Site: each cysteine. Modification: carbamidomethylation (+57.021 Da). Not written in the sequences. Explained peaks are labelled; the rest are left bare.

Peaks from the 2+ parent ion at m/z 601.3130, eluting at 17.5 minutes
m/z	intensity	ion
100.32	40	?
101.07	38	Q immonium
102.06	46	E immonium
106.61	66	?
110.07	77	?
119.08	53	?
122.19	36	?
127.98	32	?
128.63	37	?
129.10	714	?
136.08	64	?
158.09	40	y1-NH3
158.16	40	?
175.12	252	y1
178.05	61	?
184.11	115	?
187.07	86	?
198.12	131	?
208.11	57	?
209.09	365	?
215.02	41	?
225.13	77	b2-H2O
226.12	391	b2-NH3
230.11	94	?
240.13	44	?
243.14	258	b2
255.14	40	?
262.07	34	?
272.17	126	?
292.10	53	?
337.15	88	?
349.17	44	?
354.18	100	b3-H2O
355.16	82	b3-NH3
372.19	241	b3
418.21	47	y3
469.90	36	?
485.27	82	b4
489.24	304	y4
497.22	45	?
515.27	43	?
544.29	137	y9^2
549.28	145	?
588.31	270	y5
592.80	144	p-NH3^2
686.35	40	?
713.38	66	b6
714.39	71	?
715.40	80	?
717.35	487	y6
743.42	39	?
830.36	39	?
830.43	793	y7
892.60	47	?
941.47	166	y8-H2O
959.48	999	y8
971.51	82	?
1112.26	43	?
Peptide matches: {"NKELEVAQDR": 0.99}
Matched intensity: 61%
Cleavages seen: 8 of 9
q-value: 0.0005
Neutral mass: 1200.611 Da

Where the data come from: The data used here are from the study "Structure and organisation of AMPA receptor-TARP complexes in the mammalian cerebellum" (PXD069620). The origin of the sample is Sus scrofa domesticus. Sample details: material: cerebellar synaptosome AMPA receptor complexes; treatment: GluA4 nanobody (Nb74) pull-down. Proteins were proteolysed with trypsin. Note that the data were acquired on Q Exactive Plus with HCD fragmentation.